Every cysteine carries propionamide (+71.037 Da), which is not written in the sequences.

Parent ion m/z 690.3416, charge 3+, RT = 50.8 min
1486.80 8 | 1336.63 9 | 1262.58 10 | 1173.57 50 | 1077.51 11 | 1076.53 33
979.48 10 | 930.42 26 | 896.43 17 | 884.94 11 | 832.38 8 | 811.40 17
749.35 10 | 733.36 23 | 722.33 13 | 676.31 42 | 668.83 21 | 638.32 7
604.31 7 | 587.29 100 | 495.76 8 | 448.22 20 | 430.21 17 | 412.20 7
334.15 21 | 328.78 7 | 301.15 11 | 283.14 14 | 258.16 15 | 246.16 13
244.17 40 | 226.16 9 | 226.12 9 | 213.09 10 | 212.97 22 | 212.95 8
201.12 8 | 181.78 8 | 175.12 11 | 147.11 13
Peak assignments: [(147.11, "y1"), (244.17, "y2"), (722.33, "y6"), (979.48, "y8"), (1076.53, "y9"), (1173.57, "y10"), (587.29, "y10++"), (1336.63, "y11"), (668.83, "y11++"), (811.40, "y13++"), (884.94, "y14++"), (301.15, "b3"), (448.22, "b4"), (733.36, "b6"), (896.43, "b7"), (226.16, "y2-H2O"), (283.14, "b3-H2O"), (430.21, "b4-H2O"), (334.15, "int(FW)"), (638.32, "int(PPEKGE)")]
Possible sequences:
1) GDKFWVYPPEKGEEYPK (prob. 99%)
Chemical formula: C99H137N21O28 | Theoretical neutral mass: 2067.9942 Da | Precursor mass error: +4.2 ppm | Share of listed intensity explained: 65% | Backbone bonds with an ion: 9 of 16 | Protein match: Hemopexin (HPX, Q3SZV7) | Position in protein: 115-131 | Protein's organism: Bos taurus | Neutral mass: 2068.003 Da | Order not fixed by the main ion series: G1-K3, W5-V6, E10-K11, G12-Y15

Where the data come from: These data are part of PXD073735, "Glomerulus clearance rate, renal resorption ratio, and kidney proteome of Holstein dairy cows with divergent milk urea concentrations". Sample from Bos taurus. Experimental condition: strain: German Holstein; material: kidney cortex and medulla; medium: total mixed ration, 15% crude protein. Proteins were proteolysed with trypsin. The data come from Q Exactive HF.